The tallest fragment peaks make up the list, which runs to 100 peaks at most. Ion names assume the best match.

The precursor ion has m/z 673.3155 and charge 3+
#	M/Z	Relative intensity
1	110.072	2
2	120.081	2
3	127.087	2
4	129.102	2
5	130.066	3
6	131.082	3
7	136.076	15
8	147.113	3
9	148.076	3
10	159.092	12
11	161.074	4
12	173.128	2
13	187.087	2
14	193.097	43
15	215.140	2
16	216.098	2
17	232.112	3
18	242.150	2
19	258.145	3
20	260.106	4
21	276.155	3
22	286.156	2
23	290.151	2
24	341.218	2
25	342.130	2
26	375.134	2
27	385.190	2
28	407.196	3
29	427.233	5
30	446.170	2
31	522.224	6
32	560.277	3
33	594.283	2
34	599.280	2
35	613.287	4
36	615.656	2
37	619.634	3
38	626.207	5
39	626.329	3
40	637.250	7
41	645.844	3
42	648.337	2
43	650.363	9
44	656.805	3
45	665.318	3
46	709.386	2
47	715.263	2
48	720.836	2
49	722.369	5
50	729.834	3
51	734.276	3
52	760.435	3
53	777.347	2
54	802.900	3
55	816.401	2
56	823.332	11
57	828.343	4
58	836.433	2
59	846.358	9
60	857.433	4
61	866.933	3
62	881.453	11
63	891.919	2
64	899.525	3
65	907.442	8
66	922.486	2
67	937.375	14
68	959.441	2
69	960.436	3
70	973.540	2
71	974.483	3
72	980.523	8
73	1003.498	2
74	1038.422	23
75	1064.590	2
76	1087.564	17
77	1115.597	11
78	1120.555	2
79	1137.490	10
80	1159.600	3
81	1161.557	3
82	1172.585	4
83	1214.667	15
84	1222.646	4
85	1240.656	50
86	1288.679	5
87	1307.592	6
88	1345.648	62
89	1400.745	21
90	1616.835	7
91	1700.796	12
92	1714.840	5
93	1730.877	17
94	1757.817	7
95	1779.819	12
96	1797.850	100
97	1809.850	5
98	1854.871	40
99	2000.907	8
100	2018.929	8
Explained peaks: y1 +K (147.113) | y2 +E (276.155) | y3 +M (407.196) | y4 +D (522.224) | y5 +D (637.250) | y6 +W (823.332) | y7 +N (937.375) | y8 +T (1038.422) | y12++ (729.834) | y14 +IE (1700.796) | y15 +P (1797.850) | b4 (560.277) | b8 (980.523) | y1-H2O (129.102) | y2-H2O (258.145) | y12-H2O++ (720.836) | a1 (193.097) | a2 (290.151) | immonium H (110.072) | immonium Y (136.076) | immonium W (159.092)
Proposed peptide: [+57.0215]-YPIEHGIITNWDDMEK
ID confidence: moderate, 75%
Other contenders: none

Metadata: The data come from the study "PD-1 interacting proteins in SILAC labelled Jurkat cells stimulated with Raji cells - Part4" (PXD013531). Organism(s): Homo sapiens. Conditions of this sample: strain: Jurkat T cells with heavy-labelled Raji B cells; material: PD-1-OST affinity-purified complexes from cell lysate; extract: Strep-Tactin affinity purification. The peptides result from digestion with trypsin. Instrument = Orbitrap Fusion Lumos. Note that fragments of known charge are reported as if singly charged.